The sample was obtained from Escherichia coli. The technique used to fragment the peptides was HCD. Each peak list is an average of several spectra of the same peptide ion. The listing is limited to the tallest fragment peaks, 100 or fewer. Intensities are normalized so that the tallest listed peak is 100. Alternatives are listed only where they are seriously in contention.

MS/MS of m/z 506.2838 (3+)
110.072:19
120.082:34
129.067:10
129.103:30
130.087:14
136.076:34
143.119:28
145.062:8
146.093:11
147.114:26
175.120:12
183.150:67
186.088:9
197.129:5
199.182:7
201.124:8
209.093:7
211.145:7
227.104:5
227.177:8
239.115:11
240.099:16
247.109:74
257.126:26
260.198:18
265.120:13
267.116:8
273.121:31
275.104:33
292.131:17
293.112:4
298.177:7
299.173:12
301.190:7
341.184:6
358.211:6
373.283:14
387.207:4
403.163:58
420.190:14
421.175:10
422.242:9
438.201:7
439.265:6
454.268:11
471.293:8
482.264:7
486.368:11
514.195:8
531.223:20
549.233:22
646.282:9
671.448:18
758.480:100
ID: EYQQPISGQLLLK, probability 99%
Matched intensity: 67%; Bond coverage: 10 of 12; Protein: D-serine dehydratase (dsdA, P00926); Location: 94-106; Stretches of unproven order: E1-Y2, G8-Q9
Fragment ions: 758.480 -> y7; 183.150 -> int(PI-CO); 403.163 -> b3-H2O; 136.076 -> imm(Y); 275.104 -> b2-H2O; 273.121 -> int(SGQ); 129.103 -> y1-H2O; 257.126 -> int(QQ); 147.114 -> y1; 549.233 -> b4; 531.223 -> b4-H2O; 671.448 -> y6; 260.198 -> y2; 292.131 -> int(YQ); 420.190 -> int(YQQ); 373.283 -> y3; 130.087 -> y1-NH3; 265.120 -> a2; 299.173 -> int(GQL); 486.368 -> y4; 421.175 -> b3; 646.282 -> b5; 186.088 -> int(GQ); 227.177 -> int(LL); 201.124 -> int(IS); 145.062 -> int(SG); 199.182 -> int(LL-CO); 298.177 -> int(PIS); 211.145 -> int(PI); 293.112 -> b2